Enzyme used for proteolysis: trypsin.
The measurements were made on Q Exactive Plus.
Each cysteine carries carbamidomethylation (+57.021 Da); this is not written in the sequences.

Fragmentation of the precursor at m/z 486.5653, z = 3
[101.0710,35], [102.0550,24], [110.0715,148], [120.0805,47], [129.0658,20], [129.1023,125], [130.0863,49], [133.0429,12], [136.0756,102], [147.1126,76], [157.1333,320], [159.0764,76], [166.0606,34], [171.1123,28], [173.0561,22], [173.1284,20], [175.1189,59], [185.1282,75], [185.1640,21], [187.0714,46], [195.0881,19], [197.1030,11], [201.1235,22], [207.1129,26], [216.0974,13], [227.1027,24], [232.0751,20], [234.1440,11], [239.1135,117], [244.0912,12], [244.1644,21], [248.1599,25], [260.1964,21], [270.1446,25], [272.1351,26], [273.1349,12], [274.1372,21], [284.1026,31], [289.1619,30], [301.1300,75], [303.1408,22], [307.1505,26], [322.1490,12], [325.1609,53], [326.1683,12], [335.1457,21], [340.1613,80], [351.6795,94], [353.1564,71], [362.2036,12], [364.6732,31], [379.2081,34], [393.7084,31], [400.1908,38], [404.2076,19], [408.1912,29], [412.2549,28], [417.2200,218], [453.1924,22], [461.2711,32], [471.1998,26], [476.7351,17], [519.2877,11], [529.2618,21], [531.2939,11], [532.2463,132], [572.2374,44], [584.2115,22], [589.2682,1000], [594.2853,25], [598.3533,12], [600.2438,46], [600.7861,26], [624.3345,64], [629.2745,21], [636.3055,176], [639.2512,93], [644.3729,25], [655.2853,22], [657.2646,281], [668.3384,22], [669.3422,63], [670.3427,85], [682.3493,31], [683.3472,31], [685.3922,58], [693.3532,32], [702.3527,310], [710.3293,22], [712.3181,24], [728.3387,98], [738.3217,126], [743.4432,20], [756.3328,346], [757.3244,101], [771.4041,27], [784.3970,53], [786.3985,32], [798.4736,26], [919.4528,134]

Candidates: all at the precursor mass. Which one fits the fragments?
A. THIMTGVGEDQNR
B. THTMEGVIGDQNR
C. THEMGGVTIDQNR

B = THTMEGVIGDQNR. The number of matched b and y ions is 5 for A, 13 for B and 6 for C.

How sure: almost certain
Annotated peaks:
101.0710 → imm Q
102.0550 → imm E
110.0715 → imm H
159.0764 → internal EG-CO
171.1123 → internal IG
173.0561 → internal GD
175.1189 → y1
187.0714 → internal EG
216.0974 → internal DQ-CO
239.1135 → b2
244.0912 → internal DQ
272.1351 → y2-NH3
289.1619 → y2
322.1490 → b3-H2O
340.1613 → b3
351.6795 → y6^2+
400.1908 → y3-NH3
417.2200 → y3
453.1924 → b4-H2O
471.1998 → b4
532.2463 → y4
572.2374 → y5-NH3
589.2682 → y5
600.2438 → b5
629.2745 → a6
639.2512 → b6-H2O
657.2646 → b6
702.3527 → y6
728.3387 → a7
738.3217 → b7-H2O
756.3328 → b7
784.3970 → y7-NH3